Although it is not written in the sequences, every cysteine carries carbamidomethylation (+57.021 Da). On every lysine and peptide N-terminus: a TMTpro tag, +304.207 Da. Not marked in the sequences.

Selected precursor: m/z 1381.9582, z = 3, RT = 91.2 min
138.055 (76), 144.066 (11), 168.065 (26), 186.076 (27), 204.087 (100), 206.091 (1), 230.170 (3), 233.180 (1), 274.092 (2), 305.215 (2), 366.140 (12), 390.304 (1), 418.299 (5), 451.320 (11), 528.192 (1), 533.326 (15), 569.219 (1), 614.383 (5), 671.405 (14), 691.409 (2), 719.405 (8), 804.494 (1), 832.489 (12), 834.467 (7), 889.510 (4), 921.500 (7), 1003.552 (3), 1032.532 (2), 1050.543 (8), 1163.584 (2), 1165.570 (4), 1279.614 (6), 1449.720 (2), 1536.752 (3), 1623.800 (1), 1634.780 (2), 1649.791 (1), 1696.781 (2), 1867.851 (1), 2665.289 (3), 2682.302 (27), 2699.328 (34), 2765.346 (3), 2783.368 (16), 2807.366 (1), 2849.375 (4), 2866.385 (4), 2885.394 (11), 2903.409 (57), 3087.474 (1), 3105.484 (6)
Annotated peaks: y1 +K at 451.320; y2 +Y at 614.383; y3 +G at 671.405; y4 +Y at 834.467; y5 +S at 921.500; y6 +E at 1050.543; y7 +D at 1165.570; y8 +N at 1279.614; y10 +GL at 1449.720; y11 +S at 1536.752; y12 +C at 1696.781; y14 +GN at 1867.851; b1 +L at 418.299; b2 +D at 533.326; b3 +W at 719.405; b4 +L at 832.489; b5 +G at 889.510; b6 +N at 1003.552; b7 +C at 1163.584; b12 at 1649.791; y6-H2O at 1032.532; a1 at 390.304; a3 at 691.409; a4 at 804.494; HexNAc fragment at 138.055; HexNAc fragment at 144.066; HexNAc-2H2O at 168.065; HexNAc-H2O at 186.076; HexNAc at 204.087; HexHexNAc at 366.140; Hex2HexNAc at 528.192; Y0 at 2699.328; Y2 at 3105.484; tag ion at 305.215
Assignment: LDWLGNCSGLNDESYGYK with an N-glycan of about 1445 Da, composition not settled
P(correct): 90%
Not ruled out: none found
Precursor neutral mass: 4142.853 Da

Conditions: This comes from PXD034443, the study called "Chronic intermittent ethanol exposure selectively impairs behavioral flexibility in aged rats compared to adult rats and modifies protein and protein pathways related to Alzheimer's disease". Sample species: Rattus norvegicus. The sample: material: hippocampus; time: young adult (8 weeks old at start); tmt mix: ethanol gavage and water gavage rats; fraction: 3. The sample was digested using trypsin. Spectra from Q Exactive HF.